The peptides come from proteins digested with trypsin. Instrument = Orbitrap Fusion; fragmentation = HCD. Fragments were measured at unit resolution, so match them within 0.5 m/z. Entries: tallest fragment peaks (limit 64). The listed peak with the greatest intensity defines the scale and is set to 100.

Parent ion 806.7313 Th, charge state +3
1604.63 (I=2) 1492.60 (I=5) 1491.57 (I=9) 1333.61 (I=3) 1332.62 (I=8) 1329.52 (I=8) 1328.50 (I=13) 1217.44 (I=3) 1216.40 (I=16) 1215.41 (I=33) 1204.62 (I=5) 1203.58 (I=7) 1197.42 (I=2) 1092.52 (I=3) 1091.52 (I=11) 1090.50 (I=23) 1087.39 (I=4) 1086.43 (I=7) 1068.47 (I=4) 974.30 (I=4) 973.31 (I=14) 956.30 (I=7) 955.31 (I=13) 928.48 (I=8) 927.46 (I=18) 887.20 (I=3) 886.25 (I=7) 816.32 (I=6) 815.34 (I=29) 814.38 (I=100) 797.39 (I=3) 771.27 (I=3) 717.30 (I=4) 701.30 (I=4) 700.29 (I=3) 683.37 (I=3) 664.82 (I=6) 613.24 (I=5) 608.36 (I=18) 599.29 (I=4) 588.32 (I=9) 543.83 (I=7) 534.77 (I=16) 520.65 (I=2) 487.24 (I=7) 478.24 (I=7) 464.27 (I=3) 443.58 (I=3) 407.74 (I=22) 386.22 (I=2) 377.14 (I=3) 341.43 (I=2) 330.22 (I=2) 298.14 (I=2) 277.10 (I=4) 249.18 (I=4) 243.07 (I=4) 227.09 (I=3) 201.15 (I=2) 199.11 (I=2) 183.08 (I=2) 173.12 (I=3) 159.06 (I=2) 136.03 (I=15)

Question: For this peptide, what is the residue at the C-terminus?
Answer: L/I (leucine or isoleucine).

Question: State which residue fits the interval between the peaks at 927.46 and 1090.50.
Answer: Between the peaks lies a gap of 163.04, matching tyrosine (Y), for which the residue mass is 163.06.

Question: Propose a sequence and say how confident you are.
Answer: HSSATESADSIEIYIPEAQTRL
ID confidence: high, 99%

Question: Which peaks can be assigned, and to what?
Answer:
588.32 → y5
717.30 → y6
814.38 → y7
407.74 → y7²⁺
927.46 → y8
464.27 → y8²⁺
1090.50 → y9
1203.58 → y10
1332.62 → y11
613.24 → b6
771.27 → b8
386.22 → b8²⁺
886.25 → b9
443.58 → b9²⁺
973.31 → b10
487.24 → b10²⁺
1086.43 → b11
543.83 → b11²⁺
1215.41 → b12
608.36 → b12²⁺
1328.50 → b13
664.82 → b13²⁺
1491.57 → b14
1604.63 → b15
797.39 → y7-NH3
955.31 → b10-H2O
1068.47 → b11-H2O
534.77 → b11-H2O²⁺
1197.42 → b12-H2O
599.29 → b12-H2O²⁺
136.03 → imm. Y
815.34 → y7 isotope
887.20 → b9 isotope
928.48 → y8 isotope
956.30 → b10-H2O isotope
974.30 → b10 isotope
1087.39 → b11 isotope
1091.52 → y9 isotope
1204.62 → y10 isotope
1216.40 → b12 isotope
1329.52 → b13 isotope
1333.61 → y11 isotope
1492.60 → b14 isotope

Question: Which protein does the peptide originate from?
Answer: Disks large-associated protein 3 (Dlgap3, Q6PFD5), residues 956 to 977.

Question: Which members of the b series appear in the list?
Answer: b6, b8, b9, b10, b11, b12, b13, b14 and b15.